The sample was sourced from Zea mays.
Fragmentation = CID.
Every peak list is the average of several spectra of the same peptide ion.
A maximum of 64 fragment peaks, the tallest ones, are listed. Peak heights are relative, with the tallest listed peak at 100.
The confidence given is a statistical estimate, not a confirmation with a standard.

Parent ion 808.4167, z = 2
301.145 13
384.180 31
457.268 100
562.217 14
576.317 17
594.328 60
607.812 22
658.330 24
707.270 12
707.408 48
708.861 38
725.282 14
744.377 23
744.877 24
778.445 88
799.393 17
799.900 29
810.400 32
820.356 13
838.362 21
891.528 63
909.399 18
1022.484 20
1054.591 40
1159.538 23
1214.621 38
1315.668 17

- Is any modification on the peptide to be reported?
  Yes. Modification list: carbamidomethylation on C6.

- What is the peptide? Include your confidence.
  GAATTC[Carbamidomethyl]YLALHPNVK, probability 99%

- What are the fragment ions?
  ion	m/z
y4	457.268
y5	594.328
y6	707.408
y7	778.445
y8	891.528
y9	1054.591
y10	1214.621
y10++	607.812
y11	1315.668
y11++	658.330
y12++	708.861
y13++	744.377
b4	301.145
b6	562.217
b7	725.282
b8	838.362
b9	909.399
b10	1022.484
b11	1159.538
b5-H2O	384.180
b7-H2O	707.270
b8-H2O	820.356
precursor-H2O++	799.393
precursor-NH3++	799.900
y13++ 13C	744.877

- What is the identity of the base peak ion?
  m/z: 457.268 | Ion: y4 | Description: the last 4 residues (PNVK), charge 1+

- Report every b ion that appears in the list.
  b4, b6, b7, b8, b9, b10 and b11.